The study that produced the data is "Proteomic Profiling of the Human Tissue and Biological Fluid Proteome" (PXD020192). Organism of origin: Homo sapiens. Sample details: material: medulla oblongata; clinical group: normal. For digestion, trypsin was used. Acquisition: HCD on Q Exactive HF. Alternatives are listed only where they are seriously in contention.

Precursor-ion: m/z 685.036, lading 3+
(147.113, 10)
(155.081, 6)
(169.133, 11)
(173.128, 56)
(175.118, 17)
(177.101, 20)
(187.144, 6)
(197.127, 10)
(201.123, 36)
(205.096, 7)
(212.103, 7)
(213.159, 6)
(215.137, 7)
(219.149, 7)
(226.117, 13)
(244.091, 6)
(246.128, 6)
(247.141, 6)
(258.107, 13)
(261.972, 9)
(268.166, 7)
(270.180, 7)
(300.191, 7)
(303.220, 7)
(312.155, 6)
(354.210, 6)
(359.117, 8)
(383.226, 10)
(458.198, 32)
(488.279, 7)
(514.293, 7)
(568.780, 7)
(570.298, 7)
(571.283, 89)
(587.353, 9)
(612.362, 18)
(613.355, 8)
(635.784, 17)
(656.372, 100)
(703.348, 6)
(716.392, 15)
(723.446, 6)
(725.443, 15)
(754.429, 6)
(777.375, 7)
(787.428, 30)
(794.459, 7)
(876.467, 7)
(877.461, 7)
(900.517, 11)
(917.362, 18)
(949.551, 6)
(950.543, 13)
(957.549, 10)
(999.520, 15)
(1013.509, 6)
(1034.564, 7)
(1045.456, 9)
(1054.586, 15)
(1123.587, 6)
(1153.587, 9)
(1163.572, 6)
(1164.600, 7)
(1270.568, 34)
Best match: (cam)-RWLVLC(cam)NPGLAEVIAER
Probability: 60%
Close rivals: none
Neutral mass: 2052.086 Da
Assigned peaks:
- 175.118: y1
- 488.279: y4
- 568.780: b9-NH3 2+
- 587.353: y5
- 612.362: b4
- 716.392: y6
- 725.443: b5
- 787.428: y7
- 900.517: y8
- 957.549: y9
- 999.520: b7
- 1054.586: y10
- 1153.587: b9